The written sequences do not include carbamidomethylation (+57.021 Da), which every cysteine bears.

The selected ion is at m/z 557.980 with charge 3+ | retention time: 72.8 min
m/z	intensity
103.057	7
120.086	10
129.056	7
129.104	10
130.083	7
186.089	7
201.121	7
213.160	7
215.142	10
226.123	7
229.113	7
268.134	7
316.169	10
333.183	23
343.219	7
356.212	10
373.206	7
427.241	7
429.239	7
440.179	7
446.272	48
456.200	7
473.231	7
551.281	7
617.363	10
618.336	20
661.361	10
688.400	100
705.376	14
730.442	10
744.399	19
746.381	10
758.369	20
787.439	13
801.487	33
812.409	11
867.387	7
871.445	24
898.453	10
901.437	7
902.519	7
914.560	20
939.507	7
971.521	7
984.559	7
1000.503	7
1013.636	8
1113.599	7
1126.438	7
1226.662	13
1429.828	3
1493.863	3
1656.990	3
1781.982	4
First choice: GAGTDEKVLIEILASR
Assignment confidence: 99%
Lower-ranked matches: none in contention
Mods: none
Share of listed intensity explained: 50%
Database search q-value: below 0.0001
Measured neutral mass: 1670.918 Da
Residues the ladder does not order: G1-G3, T4-K7, A14-R16
Assigned peaks:
103.057	7	unassigned
120.086	10	unassigned
129.056	7	unassigned
129.104	10	unassigned
130.083	7	unassigned
186.089	7	b3
201.121	7	unassigned
213.160	7	int. VL
215.142	10	unassigned
226.123	7	unassigned
229.113	7	unassigned
268.134	7	unassigned
316.169	10	unassigned
333.183	23	y3
343.219	7	unassigned
356.212	10	unassigned
373.206	7	unassigned
427.241	7	unassigned
429.239	7	y4-NH3
440.179	7	unassigned
446.272	48	y4
456.200	7	unassigned
473.231	7	unassigned
551.281	7	unassigned
617.363	10	unassigned
618.336	20	unassigned
661.361	10	b13-H2O^2
688.400	100	y6
705.376	14	unassigned
730.442	10	unassigned
744.399	19	unassigned
746.381	10	unassigned
758.369	20	b8
787.439	13	unassigned
801.487	33	y7
812.409	11	unassigned
867.387	7	unassigned
871.445	24	b9
898.453	10	unassigned
901.437	7	unassigned
902.519	7	unassigned
914.560	20	y8
939.507	7	unassigned
971.521	7	unassigned
984.559	7	unassigned
1000.503	7	unassigned
1013.636	8	y9
1113.599	7	b11
1126.438	7	unassigned
1226.662	13	b12
1429.828	3	unassigned
1493.863	3	unassigned
1656.990	3	unassigned
1781.982	4	unassigned

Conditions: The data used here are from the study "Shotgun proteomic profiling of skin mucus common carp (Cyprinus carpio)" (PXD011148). Origin (species): Cyprinus carpio. The sample: material: skin mucus; treatment: Ichthyophthirius multifiliis exposure by cohabitation; time: 1 day post-exposure; group: exposed 1 day. The proteins had been digested by trypsin. Instrument of acquisition: TripleTOF 5600.